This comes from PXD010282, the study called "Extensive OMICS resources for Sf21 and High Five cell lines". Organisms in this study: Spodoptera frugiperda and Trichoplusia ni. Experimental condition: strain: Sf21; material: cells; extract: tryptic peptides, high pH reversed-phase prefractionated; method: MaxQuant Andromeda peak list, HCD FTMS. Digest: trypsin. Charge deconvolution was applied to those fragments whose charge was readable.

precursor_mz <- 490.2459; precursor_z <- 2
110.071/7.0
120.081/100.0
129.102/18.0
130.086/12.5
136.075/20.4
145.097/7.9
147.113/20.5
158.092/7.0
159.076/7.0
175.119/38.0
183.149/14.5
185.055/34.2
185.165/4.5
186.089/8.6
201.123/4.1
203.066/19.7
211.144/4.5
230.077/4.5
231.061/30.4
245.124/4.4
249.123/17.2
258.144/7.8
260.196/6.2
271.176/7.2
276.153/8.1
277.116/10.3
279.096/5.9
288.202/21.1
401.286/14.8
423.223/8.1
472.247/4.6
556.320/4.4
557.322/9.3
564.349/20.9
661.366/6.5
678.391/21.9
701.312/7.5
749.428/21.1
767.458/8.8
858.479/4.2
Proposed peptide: DDANYLLR
Match probability: 99%
PTMs: none | Monoisotopic mass: 978.4771 Da | Backbone bonds with an ion: 6 of 7 | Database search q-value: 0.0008 | Neutral mass: 978.477 Da | Order not shown by the fragments: none
Labelled peaks: y1 at 175.119 | y2 at 288.202 | y3 at 401.286 | y4 at 564.349 | y5 at 678.391 | y6 at 749.428 | b2 at 231.061 | y1-NH3 at 158.092 | y2-NH3 at 271.176 | y5-NH3 at 661.366 | a2 at 203.066 | Y immonium at 136.075